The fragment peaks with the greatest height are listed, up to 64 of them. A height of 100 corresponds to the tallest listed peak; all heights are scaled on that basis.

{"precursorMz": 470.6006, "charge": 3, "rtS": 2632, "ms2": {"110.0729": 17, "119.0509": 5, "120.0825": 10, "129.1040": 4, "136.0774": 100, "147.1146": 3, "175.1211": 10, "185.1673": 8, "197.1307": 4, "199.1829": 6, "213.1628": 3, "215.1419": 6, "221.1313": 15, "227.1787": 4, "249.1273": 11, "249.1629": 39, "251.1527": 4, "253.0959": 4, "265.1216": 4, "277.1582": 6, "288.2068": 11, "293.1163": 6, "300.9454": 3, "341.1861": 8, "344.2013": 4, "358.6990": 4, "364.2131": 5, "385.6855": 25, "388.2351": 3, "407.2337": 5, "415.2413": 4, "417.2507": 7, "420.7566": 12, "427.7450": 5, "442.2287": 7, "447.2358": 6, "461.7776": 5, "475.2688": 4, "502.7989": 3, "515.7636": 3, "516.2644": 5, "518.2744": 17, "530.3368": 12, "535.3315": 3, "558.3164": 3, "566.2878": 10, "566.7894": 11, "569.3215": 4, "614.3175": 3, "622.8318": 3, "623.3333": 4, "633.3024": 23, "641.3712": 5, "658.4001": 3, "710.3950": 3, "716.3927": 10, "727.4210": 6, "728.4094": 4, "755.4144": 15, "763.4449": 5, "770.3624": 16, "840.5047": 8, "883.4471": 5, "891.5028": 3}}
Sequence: LYEIQLDKPYK
Chance of being right: 0.99
Modified residues: none | Elemental formula: C67H104N14O19 | Monoisotopic mass: 1408.7602 Da | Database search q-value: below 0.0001 | Precursor neutral mass: 1408.780 Da | Residues whose order the peaks leave open: L1-Y2, L6-D7, P9-Y10
What each peak is:
147.11: y1+
407.23: y3+
535.33: y4+
763.44: y6+
891.50: y7+
502.80: y8++
277.16: b2+
129.10: y1-H2O+
558.32: y9-H2O++
623.33: b10-H2O++
249.16: a2+
341.19: internal DKP
136.08: immonium Y
Likely interfering peptide: YLTFLHDAGTNR (3+), giving y1+ 175.12, y4+ 447.24, y5+ 518.27, y6+ 633.30, y7+ 770.36, y8+ 883.45

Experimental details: Conditions of this sample: material: bacterial cells; medium: meat simulation medium; time: exponential growth phase. Digestion protease: trypsin. Setup: Q Exactive HF-X, HCD.